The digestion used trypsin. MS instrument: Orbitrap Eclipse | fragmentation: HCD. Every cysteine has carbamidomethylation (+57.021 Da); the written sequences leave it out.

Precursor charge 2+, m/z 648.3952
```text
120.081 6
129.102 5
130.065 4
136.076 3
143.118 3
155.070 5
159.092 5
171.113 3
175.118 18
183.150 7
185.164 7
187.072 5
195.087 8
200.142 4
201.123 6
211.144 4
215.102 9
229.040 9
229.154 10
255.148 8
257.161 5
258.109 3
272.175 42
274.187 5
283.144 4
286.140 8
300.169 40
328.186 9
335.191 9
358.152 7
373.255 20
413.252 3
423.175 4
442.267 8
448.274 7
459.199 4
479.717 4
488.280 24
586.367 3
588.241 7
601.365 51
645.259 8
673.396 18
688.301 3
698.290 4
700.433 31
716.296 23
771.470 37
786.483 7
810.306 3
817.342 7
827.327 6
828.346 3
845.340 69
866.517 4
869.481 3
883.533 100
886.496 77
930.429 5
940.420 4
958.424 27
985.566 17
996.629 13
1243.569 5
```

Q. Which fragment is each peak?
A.
175.12: y1 +R
274.19: y2 +V
586.37: y5 +ALQ
673.40: y6 +S
786.48: y7 +I
883.53: y8 +P
442.27: y8 2+
996.63: y9 +I
300.17: b2 +WL
413.25: b3 +I
257.16: y2-NH3
866.52: y8-NH3
272.18: a2
159.09: imm. W

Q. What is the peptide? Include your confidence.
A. WLIPISALQVR - 99%
Apparently also in the isolation window: GHYTEGAELVDAVLDVVR (3+, m/z 648.33): b2 195.09, b3 358.15, y3 373.26, b4 459.20, y4 488.28, b5 588.24, y5 601.37, b6 645.26, y6 700.43, b7 716.30, y7 771.47, b8 845.34, y8 886.50, b9 958.42, y9 985.57